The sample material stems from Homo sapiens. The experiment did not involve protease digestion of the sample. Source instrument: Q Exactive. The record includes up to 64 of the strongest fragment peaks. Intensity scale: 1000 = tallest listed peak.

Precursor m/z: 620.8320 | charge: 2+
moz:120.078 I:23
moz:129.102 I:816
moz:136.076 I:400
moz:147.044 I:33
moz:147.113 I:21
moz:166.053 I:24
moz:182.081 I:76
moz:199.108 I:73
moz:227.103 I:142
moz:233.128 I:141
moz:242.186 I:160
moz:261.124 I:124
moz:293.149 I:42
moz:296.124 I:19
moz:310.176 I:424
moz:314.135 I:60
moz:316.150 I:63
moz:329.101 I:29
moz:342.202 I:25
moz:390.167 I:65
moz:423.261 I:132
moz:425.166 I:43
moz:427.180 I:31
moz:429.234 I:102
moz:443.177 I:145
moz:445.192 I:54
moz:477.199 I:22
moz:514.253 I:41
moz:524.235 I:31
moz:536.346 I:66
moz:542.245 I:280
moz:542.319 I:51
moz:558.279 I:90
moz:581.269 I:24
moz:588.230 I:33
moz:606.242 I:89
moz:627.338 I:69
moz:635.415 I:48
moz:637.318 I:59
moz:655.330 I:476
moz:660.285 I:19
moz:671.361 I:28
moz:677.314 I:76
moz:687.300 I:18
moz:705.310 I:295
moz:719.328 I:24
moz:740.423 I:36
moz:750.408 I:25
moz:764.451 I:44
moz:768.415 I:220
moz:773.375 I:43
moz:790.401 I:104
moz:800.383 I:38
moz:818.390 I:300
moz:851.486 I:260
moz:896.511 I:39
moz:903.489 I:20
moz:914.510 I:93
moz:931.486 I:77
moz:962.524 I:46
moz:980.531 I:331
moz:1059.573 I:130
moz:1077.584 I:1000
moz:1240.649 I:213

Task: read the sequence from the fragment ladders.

Converting the precursor at m/z 620.8320 (2+) to neutral mass gives 1239.649 Da.

We read the y series from the C-terminus, starting from water plus a proton (19.018):
y1 182.081: +163.063 = Y
y2 310.176: +128.095 = K
y3 423.261: +113.085 = L/I
y4 536.346: +113.085 = L/I
y5 635.415: +99.069 = V
y6 764.451: +129.036 = E
y7 851.486: +87.035 = S
y8 980.531: +129.045 = E
y9 1077.584: +97.053 = P
Difference between MH+ and the last y ion: 163.07 = Y

b series | from N-terminus | start H+ (1.007):
b2 261.124: +260.117 = a mass that would fit L/I + M(+15.99), or P + Y
b3 390.167: +129.043 = E
b4 477.199: +87.032 = S
b5 606.242: +129.043 = E
b6 705.310: +99.068 = V
b7 818.390: +113.080 = L/I
b8 931.486: +113.096 = L/I
b9 1059.573: +128.087 = K
Step from the final b ion to the whole peptide (MH+ - H2O): 163.07 = Y

Sequence matched: YPESEVIIKY (theoretical mass 1239.639 Da). The ladders do not distinguish L from I.

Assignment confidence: 99%
Labelled peaks: 136.076 is imm Y, 182.081 is y1, 199.108 is PE-CO internal, 227.103 is PE internal, 233.128 is a2, 242.186 is IK internal, 261.124 is b2, 293.149 is y2-NH3, 296.124 is PES-H2O internal, 310.176 is y2, 314.135 is PES internal, 316.150 is SEV internal, 342.202 is EVI internal, 390.167 is b3, 423.261 is y3, 429.234 is SEVI internal, 443.177 is PESE internal, 445.192 is ESEV internal, 477.199 is b4, 536.346 is y4, 542.245 is PESEV internal, 588.230 is b5-H2O, 606.242 is b5, 635.415 is y5, 655.330 is PESEVI internal, 677.314 is a6, 687.300 is b6-H2O, 705.310 is b6, 764.451 is y6, 790.401 is a7, 800.383 is b7-H2O, 818.390 is b7, 851.486 is y7, 903.489 is a8, 931.486 is b8, 962.524 is y8-H2O, 980.531 is y8, 1059.573 is b9, 1077.584 is y9, 1240.649 is precursor